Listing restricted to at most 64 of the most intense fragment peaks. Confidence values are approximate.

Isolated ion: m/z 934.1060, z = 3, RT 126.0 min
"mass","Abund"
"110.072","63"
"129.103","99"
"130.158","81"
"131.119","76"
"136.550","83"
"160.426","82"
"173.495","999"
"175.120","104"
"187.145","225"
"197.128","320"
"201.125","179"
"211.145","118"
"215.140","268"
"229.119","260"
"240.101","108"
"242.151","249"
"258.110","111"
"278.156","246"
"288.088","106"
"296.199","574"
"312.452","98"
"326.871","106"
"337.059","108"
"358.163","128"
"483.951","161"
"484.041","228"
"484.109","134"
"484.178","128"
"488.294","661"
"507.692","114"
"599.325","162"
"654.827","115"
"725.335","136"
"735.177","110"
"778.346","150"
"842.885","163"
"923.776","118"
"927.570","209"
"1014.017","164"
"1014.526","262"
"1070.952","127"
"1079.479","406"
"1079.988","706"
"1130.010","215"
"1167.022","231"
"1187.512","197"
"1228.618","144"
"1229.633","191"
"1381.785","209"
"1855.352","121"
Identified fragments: y2 = 278.156, y4 = 488.294, y13++ = 842.885, y18++ = 1079.479, y19++ = 1130.010, y20++ = 1187.512, b2 = 215.140, y1-H2O = 129.103, y5-NH3 = 599.325, y18-NH3++ = 1070.952, b2-H2O = 197.128, b3-H2O = 296.199, a2 = 187.145, imm H = 110.072, y18++ iso1 = 1079.988
Ranked matches:
  LTVIDTPGFGDHINNENC(cm)WQPIMK, probability 90%
Elemental formula: C123H186N32O39S2 | Calculated mass: 2799.2996 Da | Cleavages seen: 7 of 23 | Neutral mass: 2799.296 Da

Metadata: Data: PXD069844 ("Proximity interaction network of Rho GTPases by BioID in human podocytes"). This one is from Homo sapiens. Sample conditions: material: immortalized podocytes, streptavidin pulldown; treatment: BioID bait Rac1; genotype: wild type. Protein digestion was performed with trypsin. Mass spectrometer: Orbitrap Fusion.